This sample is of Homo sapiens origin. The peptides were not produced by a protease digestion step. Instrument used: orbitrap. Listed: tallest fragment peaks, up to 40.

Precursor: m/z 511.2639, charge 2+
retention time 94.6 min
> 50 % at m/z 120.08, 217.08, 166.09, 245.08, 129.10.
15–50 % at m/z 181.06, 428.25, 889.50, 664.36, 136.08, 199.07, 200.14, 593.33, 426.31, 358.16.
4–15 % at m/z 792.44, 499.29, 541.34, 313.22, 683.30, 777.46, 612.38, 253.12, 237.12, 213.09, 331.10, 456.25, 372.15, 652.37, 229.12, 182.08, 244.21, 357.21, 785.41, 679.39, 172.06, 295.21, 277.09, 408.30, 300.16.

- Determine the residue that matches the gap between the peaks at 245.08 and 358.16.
  A residue mass of 113.08, that of leucine or isoleucine (L/I), matches the observed gap of 113.08.

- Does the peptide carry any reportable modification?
  No.

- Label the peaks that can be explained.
  166.09 is y1 +F; 237.12 is y2 +A; 593.33 is y5 +KLD; 664.36 is y6 +A; 777.46 is y7 +L; 245.08 is b2 +DE; 358.16 is b3 +L; 785.41 is b7; 652.37 is b6-18; 217.08 is a2; 200.14 is int(AK); 229.12 is int(LD); 300.16 is int(LDA); 313.22 is int(LAK); 357.21 is int(KLD); 426.31 is int(LAKL); 428.25 is int(AKLD); 120.08 is F immonium

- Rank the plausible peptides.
  DELAKLDAF
Confidence: 99%

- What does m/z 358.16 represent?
  m/z 358.16 is due to b3, that is, the first 3 residues (DEL), charge 1+.

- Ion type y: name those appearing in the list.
  y1, y2, y5, y6 and y7.